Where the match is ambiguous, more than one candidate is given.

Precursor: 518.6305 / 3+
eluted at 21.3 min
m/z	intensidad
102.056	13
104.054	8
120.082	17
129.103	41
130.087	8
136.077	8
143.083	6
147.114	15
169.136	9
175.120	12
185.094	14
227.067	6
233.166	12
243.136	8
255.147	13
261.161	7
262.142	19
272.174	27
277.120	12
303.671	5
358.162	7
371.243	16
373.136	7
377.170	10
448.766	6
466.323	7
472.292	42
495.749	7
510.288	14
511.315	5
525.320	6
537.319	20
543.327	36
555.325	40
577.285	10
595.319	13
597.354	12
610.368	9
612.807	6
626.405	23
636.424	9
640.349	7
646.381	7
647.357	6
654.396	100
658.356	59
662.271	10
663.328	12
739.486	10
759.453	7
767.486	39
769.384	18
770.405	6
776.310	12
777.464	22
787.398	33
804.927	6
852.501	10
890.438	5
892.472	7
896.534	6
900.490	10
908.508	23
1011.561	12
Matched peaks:
mz,ion
175.120,y1 +R
272.174,y2 +P
371.243,y3 +V
472.292,y4 +T
543.327,y5 +A
658.356,y6 +D
787.398,y7 +E
900.490,y8 +L
555.325,b5
654.396,b6 +V
767.486,b7 +L
896.534,b8 +E
448.766,b8^2+
1011.561,b9 +D
255.147,y2-NH3
525.320,y5-H2O
640.349,y6-H2O
769.384,y7-H2O
120.082,b2-NH3^2+
537.319,b5-H2O
626.405,a6
739.486,a7
243.136,int(LE)
358.162,int(LED)
102.056,imm(E)
Possible sequences:
* VRPTTVLEDATVPR (99%)
Modified residues: none | Molecular formula: C67H116N20O22 | Calculated monoisotopic mass: 1552.8573 Da | Mass error: +7.9 ppm | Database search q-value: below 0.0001 | Precursor neutral mass: 1552.870 Da | Residues the ladder does not order: V1-T5

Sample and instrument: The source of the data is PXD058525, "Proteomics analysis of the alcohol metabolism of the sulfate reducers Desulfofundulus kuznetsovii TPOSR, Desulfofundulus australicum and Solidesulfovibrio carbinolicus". Recorded for this sample: material: cells; genotype: wild type; treatment: electron donor: ethanol; dose: 20 mM; medium: sulfate basal medium with cobalt and vitamin B12; time: mid-exponential phase. Protein digestion was performed with trypsin. Fragmentation: HCD; instrument: Orbitrap Exploris 480.